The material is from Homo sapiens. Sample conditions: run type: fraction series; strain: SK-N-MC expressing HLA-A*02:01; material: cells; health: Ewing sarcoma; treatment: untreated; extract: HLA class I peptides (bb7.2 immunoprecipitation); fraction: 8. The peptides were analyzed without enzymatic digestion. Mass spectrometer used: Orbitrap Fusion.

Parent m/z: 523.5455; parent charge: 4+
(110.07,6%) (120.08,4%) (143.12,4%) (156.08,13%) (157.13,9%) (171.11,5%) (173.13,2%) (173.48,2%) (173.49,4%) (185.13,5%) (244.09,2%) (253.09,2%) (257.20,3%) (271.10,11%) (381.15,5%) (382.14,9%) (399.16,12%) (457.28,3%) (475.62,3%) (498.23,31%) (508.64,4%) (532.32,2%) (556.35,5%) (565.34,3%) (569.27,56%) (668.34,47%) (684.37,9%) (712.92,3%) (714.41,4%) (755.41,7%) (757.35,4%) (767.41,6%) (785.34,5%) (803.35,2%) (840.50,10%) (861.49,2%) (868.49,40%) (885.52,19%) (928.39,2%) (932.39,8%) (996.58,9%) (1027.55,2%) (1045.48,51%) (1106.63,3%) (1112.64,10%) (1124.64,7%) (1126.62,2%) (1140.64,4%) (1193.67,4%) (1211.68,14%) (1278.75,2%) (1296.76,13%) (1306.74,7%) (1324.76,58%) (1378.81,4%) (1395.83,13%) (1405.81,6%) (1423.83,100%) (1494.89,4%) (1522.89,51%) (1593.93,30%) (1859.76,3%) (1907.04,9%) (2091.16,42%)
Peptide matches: {"ALLDRDALKQSLVVAVQDH": "99%"}
Modifications: none; Monoisotopic mass: 2090.1484 Da; Mass error: +2.1 ppm; Measured neutral mass: 2090.153 Da; Order taken from the database: A1-L2, L3-D6
Fragment assignments:
(110.07,6%)[imm. H] (120.08,4%)[n/a] (143.12,4%)[int(VA-CO)] (156.08,13%)[y1] (157.13,9%)[a2] (171.11,5%)[int(VA)] (173.13,2%)[n/a] (173.48,2%)[n/a] (173.49,4%)[n/a] (185.13,5%)[b2] (244.09,2%)[int(QD)] (253.09,2%)[y2-H2O] (257.20,3%)[n/a] (271.10,11%)[y2] (381.15,5%)[y3-H2O] (382.14,9%)[y3-NH3] (399.16,12%)[y3] (457.28,3%)[int(LKQS)] (475.62,3%)[n/a] (498.23,31%)[y4] (508.64,4%)[n/a] (532.32,2%)[n/a] (556.35,5%)[n/a] (565.34,3%)[n/a] (569.27,56%)[y5] (668.34,47%)[y6] (684.37,9%)[b6] (712.92,3%)[n/a] (714.41,4%)[n/a] (755.41,7%)[b7] (757.35,4%)[n/a] (767.41,6%)[y7] (785.34,5%)[n/a] (803.35,2%)[n/a] (840.50,10%)[a8] (861.49,2%)[n/a] (868.49,40%)[b8] (885.52,19%)[n/a] (928.39,2%)[n/a] (932.39,8%)[n/a] (996.58,9%)[b9] (1027.55,2%)[n/a] (1045.48,51%)[n/a] (1106.63,3%)[b10-H2O] (1112.64,10%)[n/a] (1124.64,7%)[b10] (1126.62,2%)[n/a] (1140.64,4%)[n/a] (1193.67,4%)[b11-H2O] (1211.68,14%)[b11] (1278.75,2%)[n/a] (1296.76,13%)[a12] (1306.74,7%)[b12-H2O] (1324.76,58%)[b12] (1378.81,4%)[n/a] (1395.83,13%)[a13] (1405.81,6%)[b13-H2O] (1423.83,100%)[b13] (1494.89,4%)[n/a] (1522.89,51%)[b14] (1593.93,30%)[b15] (1859.76,3%)[n/a] (1907.04,9%)[y17] (2091.16,42%)[precursor]